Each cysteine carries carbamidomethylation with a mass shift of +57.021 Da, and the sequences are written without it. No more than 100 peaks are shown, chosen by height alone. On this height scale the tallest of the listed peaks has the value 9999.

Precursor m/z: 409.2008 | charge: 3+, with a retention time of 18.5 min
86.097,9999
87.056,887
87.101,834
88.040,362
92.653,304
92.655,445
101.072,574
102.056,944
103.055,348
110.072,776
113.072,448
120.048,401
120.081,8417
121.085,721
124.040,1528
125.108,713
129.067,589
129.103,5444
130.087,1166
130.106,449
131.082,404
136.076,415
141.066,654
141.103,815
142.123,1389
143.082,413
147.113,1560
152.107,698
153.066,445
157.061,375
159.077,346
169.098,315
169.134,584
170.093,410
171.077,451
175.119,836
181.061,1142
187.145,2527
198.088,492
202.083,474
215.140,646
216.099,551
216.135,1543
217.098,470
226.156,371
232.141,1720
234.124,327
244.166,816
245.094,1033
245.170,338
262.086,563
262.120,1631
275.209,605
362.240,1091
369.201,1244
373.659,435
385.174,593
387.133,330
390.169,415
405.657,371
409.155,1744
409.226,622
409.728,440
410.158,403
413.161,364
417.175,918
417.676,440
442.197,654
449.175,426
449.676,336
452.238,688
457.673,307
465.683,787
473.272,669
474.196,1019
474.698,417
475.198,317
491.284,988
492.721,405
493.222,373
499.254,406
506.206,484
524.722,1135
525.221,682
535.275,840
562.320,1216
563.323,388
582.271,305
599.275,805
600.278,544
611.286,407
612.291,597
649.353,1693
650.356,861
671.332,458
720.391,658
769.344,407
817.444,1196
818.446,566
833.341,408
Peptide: FNM(+15.99)PASAESKK
Confidence in the match: high, 99%
Molecular formula: C52H84N14O18S; Calculated mass: 1224.5809 Da; Intensity explained: 37%; Backbone bonds with an ion: 9 of 10; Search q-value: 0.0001; Taxon: Sparus aurata
What each peak is:
- 147.11: y1+
- 275.21: y2+
- 362.24: y3+
- 491.28: y4+
- 562.32: y5+
- 649.35: y6+
- 720.39: y7+
- 817.44: y8+
- 262.12: b2+
- 506.21: b4+
- 129.10: y1-H2O+
- 130.09: y1-NH3+
- 473.27: y4-H2O+
- 245.09: b2-NH3+
- 600.28: b6-CH4SO+
- 234.12: a2+
- 87.06: imm N
- 102.06: imm E
- 120.08: imm F
- 121.09: imm F 13C
- 130.11: y1-H2O+ 13C
- 563.32: y5+ 13C
- 650.36: y6+ 13C
- 818.45: y8+ 13C

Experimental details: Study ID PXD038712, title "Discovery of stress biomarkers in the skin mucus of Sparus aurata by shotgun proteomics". The sample under study is from Sparus aurata. The sample: material: skin mucus; treatment: hypoxia. enzyme=trypsin. The experiment used Q Exactive as its mass spectrometer.